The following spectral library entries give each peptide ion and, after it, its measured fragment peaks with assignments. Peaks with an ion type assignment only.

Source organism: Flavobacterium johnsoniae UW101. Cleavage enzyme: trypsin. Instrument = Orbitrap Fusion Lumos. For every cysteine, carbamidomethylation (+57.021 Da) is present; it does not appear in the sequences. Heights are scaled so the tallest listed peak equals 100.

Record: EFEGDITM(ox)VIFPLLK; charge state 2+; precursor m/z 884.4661
(249.124 52) (a(2))
(259.108 26) (b(2)-H2O)
(260.197 24) (y(2))
(277.119 29) (b(2))
(284.088 19) (int(EGD-H2O))
(302.098 26) (int(EGD))
(470.335 100) (y(4))
(617.404 38) (y(5))
(730.487 20) (y(6))
(829.560 21) (y(7))
(1077.641 33) (y(9))
P(correct): 0.99

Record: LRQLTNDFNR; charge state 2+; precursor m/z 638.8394
(120.080 24) (imm(F))
(175.118 39) (y(1))
(253.166 18) (b(2)-NH3)
(270.193 26) (b(2))
(381.223 20) (b(3)-NH3)
(436.229 88) (y(3))
(766.345 22) (y(6))
(841.451 100) (b(7))
(879.427 22) (y(7))
(1007.484 34) (y(8))
P(correct): 0.99

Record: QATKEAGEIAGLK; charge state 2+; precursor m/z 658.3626
(129.102 50) (y(1)-H2O)
(130.086 9) (y(1)-NH3)
(147.112 28) (y(1))
(171.112 4) (int(GL))
(172.107 8) (a(2))
(182.092 10) (b(2)-H2O)
(185.128 3) (int(IA))
(200.102 13) (b(2))
(212.139 3) (int(TK-H2O))
(230.149 15) (int(TK))
(258.143 4) (int(KE))
(260.196 9) (y(2))
(283.138 6) (b(3)-H2O)
(301.151 5) (b(3))
(317.218 18) (y(3))
(388.254 12) (y(4))
(411.232 5) (b(4)-H2O)
(501.340 10) (y(5))
(508.292 8) (y(10)(2+))
(541.258 8) (b(5)-NH3)
(558.815 6) (y(11)(2+))
(594.333 5) (y(12)(2+))
(612.295 5) (b(6)-NH3)
(649.357 70) (p-H2O(2+))
(649.853 100) (p-NH3(2+))
(687.401 17) (y(7))
(758.439 29) (y(8))
(798.362 7) (b(8)-NH3)
(869.472 9) (y(9)-H2O)
(887.480 48) (y(9))
(911.450 5) (b(9)-NH3)
(928.467 5) (b(9))
(1015.574 19) (y(10))
(1038.517 6) (b(11)-H2O)
(1039.496 8) (b(11)-NH3)
(1056.530 4) (b(11))
(1116.621 27) (y(11))
P(correct): 0.99